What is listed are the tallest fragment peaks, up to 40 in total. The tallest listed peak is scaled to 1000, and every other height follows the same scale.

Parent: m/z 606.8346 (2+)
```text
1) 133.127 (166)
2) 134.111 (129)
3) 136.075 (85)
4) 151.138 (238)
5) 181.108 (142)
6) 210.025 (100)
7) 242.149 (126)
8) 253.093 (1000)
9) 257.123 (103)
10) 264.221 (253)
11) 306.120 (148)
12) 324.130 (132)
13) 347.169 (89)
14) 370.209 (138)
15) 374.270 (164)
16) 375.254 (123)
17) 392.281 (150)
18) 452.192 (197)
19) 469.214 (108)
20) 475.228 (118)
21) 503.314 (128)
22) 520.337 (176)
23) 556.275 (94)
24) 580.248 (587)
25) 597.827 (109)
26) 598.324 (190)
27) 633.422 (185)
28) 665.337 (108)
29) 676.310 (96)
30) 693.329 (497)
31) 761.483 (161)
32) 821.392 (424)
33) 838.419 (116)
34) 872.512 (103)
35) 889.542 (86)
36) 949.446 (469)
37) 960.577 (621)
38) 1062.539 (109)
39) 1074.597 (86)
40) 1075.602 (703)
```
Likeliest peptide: HDAQQLQQLK(+4)
Probability correct: 0.99
PTMs: a SILAC label on K10
Formula: C51H81[2H]4N17O17
Calculated mass: 1211.6560 Da
Mass error: -1.1 ppm
Share of listed intensity explained: 92%
From protein: Retinitis pigmentosa 9 protein (RP9, Q8TA86)
Precursor neutral mass: 1211.655 Da
Fragment assignments:
```text
1) 133.127 (166) (y1-H2O)
2) 134.111 (129) (y1-NH3)
3) 136.075 (85) (unassigned)
4) 151.138 (238) (y1)
5) 181.108 (142) (unassigned)
6) 210.025 (100) (unassigned)
7) 242.149 (126) (internal QL)
8) 253.093 (1000) (b2)
9) 257.123 (103) (internal QQ)
10) 264.221 (253) (y2)
11) 306.120 (148) (b3-H2O)
12) 324.130 (132) (b3)
13) 347.169 (89) (b6^2)
14) 370.209 (138) (internal QQL)
15) 374.270 (164) (y3-H2O)
16) 375.254 (123) (y3-NH3)
17) 392.281 (150) (y3)
18) 452.192 (197) (b4)
19) 469.214 (108) (unassigned)
20) 475.228 (118) (b8^2)
21) 503.314 (128) (y4-NH3)
22) 520.337 (176) (y4)
23) 556.275 (94) (unassigned)
24) 580.248 (587) (b5)
25) 597.827 (109) (p-H2O^2)
26) 598.324 (190) (p-NH3^2)
27) 633.422 (185) (y5)
28) 665.337 (108) (a6)
29) 676.310 (96) (b6-NH3)
30) 693.329 (497) (b6)
31) 761.483 (161) (y6)
32) 821.392 (424) (b7)
33) 838.419 (116) (unassigned)
34) 872.512 (103) (y7-NH3)
35) 889.542 (86) (y7)
36) 949.446 (469) (b8)
37) 960.577 (621) (y8)
38) 1062.539 (109) (b9)
39) 1074.597 (86) (unassigned)
40) 1075.602 (703) (y9)
```

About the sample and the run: The sample was obtained from Homo sapiens. The protease used was trypsin. Acquisition details: instrument Orbitrap Fusion, fragmentation HCD.